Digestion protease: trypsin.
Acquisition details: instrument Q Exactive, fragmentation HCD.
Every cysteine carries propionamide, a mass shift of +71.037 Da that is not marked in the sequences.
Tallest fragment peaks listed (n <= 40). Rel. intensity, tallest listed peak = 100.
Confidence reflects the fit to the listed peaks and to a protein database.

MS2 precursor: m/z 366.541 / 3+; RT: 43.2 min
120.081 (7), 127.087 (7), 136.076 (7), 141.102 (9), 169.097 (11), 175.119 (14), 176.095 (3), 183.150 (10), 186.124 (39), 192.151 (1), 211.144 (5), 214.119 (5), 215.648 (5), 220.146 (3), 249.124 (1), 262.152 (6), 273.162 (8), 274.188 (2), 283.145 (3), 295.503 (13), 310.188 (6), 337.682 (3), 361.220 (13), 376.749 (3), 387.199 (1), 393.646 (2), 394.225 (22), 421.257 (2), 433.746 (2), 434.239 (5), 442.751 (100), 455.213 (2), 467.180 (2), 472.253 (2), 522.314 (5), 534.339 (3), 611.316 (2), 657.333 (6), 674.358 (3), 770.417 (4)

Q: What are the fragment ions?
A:
ion	m/z
y1+ +R	175.119
y2+ +V	274.188
y3++ +R	215.648
y4++ +D	273.162
y5+ +E	674.358
y5++	337.682
y6++ +L	394.225
y7++ +P	442.751
y7+++	295.503
b2+ +NV	214.119
y5-NH3+	657.333
y6-NH3+	770.417
y7-H2O++	433.746
y7-NH3++	434.239
a2+	186.124
internal-PL-CO	183.150
internal-PL	211.144
internal-PLED	455.213
internal-PLEDR	611.316

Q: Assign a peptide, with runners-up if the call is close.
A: NVPLEDRVR 0.99